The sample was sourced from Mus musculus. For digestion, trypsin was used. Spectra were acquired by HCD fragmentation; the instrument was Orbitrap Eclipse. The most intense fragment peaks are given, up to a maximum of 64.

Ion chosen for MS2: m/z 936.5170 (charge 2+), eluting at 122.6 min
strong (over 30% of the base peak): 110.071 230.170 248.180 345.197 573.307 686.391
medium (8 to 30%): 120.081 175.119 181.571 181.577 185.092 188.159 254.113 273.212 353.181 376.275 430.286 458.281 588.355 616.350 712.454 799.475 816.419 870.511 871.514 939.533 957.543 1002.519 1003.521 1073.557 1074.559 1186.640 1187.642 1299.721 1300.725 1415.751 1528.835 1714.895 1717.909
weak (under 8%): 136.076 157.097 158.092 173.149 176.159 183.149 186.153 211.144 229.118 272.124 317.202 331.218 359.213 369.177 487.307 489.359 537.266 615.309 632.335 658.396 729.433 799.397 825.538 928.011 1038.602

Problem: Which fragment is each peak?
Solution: 175.119 -> y1 +R, 632.335 -> y6, 816.419 -> y8 +PS, 1002.519 -> y10 +SV, 1073.557 -> y11 +A, 1186.640 -> y12 +L, 1299.721 -> y13 +L, 345.197 -> b1 +(+229.16)-D, 458.281 -> b2 +L, 573.307 -> b3 +D, 686.391 -> b4 +L, 799.475 -> b5 +L, 870.511 -> b6 +A, 957.543 -> b7 +S, 158.092 -> y1-17, 615.309 -> y6-17, 799.397 -> y8-17, 939.533 -> b7-18, 1038.602 -> b8-18, 317.202 -> a1, 430.286 -> a2, 658.396 -> a4, 157.097 -> internal PS-28, 185.092 -> internal PS, 229.118 -> internal LD, 254.113 -> internal SPS-18, 272.124 -> internal SPS, 369.177 -> internal PSPS, 230.170 -> whole tag, 871.514 -> b6 iso1, 1074.559 -> y11 iso1

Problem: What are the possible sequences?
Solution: (+229.16)-DLDLLASVPSPSSVSR
Confidence in the match: confident

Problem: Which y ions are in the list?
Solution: y1, y6, y8, y10, y11, y12 and y13.

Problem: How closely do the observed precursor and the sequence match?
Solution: The m/z calculates to 936.5174, so the error is -0.5 ppm.

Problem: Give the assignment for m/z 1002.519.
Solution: m/z: 1002.519 | Ion: y10 | Description: the last 10 residues (SVPSPSSVSR), charge 1+